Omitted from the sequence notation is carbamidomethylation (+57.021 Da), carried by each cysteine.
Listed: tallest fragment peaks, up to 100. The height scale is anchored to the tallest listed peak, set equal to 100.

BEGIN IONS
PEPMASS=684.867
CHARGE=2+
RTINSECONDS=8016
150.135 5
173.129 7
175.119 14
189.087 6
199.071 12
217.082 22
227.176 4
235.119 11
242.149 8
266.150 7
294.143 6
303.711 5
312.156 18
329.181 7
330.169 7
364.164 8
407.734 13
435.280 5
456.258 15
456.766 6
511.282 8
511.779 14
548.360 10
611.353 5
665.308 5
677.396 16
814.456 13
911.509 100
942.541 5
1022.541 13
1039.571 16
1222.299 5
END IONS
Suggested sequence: ESIQPHELLFR
Conf.: very high
Other contenders: none
Modifications: none; Calculated monoisotopic mass: 1367.7197 Da; Cleavages seen: 7 of 10; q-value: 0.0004; Source protein: Aminotransferase (asdA, Q1LLW3); Organism: Cupriavidus metallidurans; Termini: one end was not made by the enzyme
Marked peaks: 175.12 y(1); 189.09 a(2); 199.07 b(2)-H2O; 217.08 b(2); 227.18 internal LL; 235.12 internal PH; 242.15 internal IQ; 312.16 b(3)-H2O; 329.18 internal SIQ; 330.17 b(3); 364.16 internal PHE; 407.73 y(6)(2+); 456.26 y(7)(2+); 511.28 y(8)-H2O(2+); 511.78 y(8)-NH3(2+); 548.36 y(4); 677.40 y(5); 814.46 y(6); 911.51 y(7); 1022.54 y(8)-NH3; 1039.57 y(8)

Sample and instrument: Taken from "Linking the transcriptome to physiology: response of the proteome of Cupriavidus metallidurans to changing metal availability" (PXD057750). The sample derives from Cupriavidus metallidurans CH34. Sample details: medium: Tris-buffered mineral salt medium with sodium gluconate. Digest: trypsin. Recorded with HCD fragmentation (instrument: Orbitrap Exploris 480).